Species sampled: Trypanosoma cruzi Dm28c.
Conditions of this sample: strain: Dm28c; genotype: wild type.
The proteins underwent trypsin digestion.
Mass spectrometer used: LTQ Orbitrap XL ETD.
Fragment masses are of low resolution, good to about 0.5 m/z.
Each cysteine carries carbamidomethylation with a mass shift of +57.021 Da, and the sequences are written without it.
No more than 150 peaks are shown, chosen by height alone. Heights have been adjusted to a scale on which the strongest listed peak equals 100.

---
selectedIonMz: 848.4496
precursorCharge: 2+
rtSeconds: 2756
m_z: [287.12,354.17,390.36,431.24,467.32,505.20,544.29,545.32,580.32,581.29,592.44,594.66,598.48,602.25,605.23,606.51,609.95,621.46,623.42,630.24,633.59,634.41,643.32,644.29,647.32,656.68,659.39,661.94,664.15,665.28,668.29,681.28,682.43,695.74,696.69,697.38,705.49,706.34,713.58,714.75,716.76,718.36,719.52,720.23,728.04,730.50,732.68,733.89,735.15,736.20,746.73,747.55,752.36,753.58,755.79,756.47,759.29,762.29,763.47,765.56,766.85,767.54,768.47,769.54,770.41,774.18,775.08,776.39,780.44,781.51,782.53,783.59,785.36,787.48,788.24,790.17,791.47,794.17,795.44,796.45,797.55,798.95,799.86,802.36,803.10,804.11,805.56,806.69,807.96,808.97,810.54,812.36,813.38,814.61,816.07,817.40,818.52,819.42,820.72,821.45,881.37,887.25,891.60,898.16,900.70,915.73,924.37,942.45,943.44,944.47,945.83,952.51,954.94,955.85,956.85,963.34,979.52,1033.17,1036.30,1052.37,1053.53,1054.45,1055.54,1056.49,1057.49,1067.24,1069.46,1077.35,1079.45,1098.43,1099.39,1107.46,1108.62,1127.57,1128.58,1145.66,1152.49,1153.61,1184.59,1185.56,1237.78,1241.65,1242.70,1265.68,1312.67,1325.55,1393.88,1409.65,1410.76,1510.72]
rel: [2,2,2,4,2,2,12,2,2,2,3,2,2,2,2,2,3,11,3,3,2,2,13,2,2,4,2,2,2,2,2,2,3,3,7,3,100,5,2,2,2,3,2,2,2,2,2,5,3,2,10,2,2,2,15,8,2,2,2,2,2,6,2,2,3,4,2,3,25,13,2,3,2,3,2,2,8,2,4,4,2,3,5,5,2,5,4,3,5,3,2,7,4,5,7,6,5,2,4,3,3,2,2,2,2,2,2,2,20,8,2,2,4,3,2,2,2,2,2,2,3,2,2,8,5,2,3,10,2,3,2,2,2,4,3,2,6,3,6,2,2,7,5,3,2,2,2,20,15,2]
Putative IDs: {"NATPAGGALYHVLQQR": 0.99}
Monoisotopic mass: 1694.8853 Da
Intensity explained: 48%
Bonds covered: 12 of 15
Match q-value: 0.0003
Source protein: Uncharacterized protein (TCDM_02519, V5BLG8)
Protein's organism: Trypanosoma cruzi
Order taken from the database: N1-A2, Q14-R16
Matched peaks:
y3 431.24
y4 544.29
y4 13C 545.32
y11²⁺ 621.46
y5 643.32
y5 13C 644.29
y13²⁺ 705.49
y14²⁺ 755.79
y6 780.44
y6 13C 781.51
y7 943.44
y7 13C 944.47
b11 1053.53
b11 13C 1054.45
y8 1056.49
y8 13C 1057.49
y9 1127.57
y9 13C 1128.58
b12 1152.49
b12 13C 1153.61
y10 1184.59
y10 13C 1185.56
y11 1241.65
y11 13C 1242.70
b13 1265.68
y12 1312.67
y13 1409.65
y13 13C 1410.76